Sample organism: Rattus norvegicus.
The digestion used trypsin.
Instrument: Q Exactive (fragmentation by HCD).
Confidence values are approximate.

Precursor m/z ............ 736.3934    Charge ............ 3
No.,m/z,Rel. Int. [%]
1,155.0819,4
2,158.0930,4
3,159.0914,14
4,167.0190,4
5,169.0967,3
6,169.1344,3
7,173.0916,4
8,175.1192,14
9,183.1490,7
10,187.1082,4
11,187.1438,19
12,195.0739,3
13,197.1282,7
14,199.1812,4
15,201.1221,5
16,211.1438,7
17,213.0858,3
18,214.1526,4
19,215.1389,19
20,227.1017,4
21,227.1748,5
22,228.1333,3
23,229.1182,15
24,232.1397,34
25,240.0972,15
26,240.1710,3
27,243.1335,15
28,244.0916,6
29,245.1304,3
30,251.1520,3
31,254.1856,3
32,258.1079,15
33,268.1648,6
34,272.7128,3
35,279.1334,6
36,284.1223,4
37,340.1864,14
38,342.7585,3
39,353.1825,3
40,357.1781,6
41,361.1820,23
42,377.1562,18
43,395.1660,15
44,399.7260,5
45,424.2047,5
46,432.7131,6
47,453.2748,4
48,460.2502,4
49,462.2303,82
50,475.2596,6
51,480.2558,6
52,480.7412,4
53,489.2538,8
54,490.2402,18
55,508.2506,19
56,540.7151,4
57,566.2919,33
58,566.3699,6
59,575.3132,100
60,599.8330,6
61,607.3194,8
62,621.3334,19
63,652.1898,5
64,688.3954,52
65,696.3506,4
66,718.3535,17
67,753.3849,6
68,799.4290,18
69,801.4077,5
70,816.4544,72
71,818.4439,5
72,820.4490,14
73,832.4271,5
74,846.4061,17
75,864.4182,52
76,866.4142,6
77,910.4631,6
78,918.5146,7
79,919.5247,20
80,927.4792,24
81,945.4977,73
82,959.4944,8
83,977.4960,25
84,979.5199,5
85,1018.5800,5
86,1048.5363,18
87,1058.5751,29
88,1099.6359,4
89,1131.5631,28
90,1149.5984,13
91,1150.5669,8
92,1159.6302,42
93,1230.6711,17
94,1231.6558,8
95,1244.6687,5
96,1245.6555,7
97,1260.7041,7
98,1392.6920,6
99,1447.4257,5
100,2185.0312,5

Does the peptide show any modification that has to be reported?
Negative.

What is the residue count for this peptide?
19 residues in total.

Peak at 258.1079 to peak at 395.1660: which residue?
It works out to 137.0581, which fits histidine (H) (residue mass 137.0589).

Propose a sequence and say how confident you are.
  EQHLLDQLATLEQLLTEGR [99%]

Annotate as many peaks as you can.
AT-H2O internal 155.0819, y1-NH3 158.0930, AT internal 173.0916, y1 175.1192, TL-CO internal 187.1438, TL-H2O internal 197.1282, LL-CO internal 199.1812, LD-CO internal 201.1221, TL internal 215.1389, LL internal 227.1748, LD internal 229.1182, y2 232.1397, b2-H2O 240.0972, LE internal 243.1335, DQ internal 244.0916, HL internal 251.1520, b2 258.1079, LDQ internal 357.1781, y3 361.1820, b3-H2O 377.1562, b3 395.1660, y7-H2O++ 399.7260, b7-NH3++ 424.2047, b7++ 432.7131, y4 462.2303, a4 480.2558, b8-NH3++ 480.7412, b8++ 489.2538, b4-H2O 490.2402, b4 508.2506, b10-H2O++ 566.2919, y5 575.3132, y11-NH3++ 607.3194, b5 621.3334, y6 688.3954, b6-H2O 718.3535, y7-NH3 799.4290, y7 816.4544, b7-H2O 846.4061, b7 864.4182, y8-H2O 927.4792, y8 945.4977, b8-H2O 959.4944, b8 977.4960, b17-H2O++ 979.5199, b9 1048.5363, y9 1058.5751, y10 1159.6302, y11 1230.6711, b11-H2O 1244.6687, b11-NH3 1245.6555

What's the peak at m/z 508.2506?
m/z: 508.2506 | Ion: b4 | Description: the first 4 residues (EQHL), charge 1+

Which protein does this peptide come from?
Tripartite motif-containing protein 26 (Trim26, P62603), residues 203 to 221 (other genes whose proteins hold it: 1).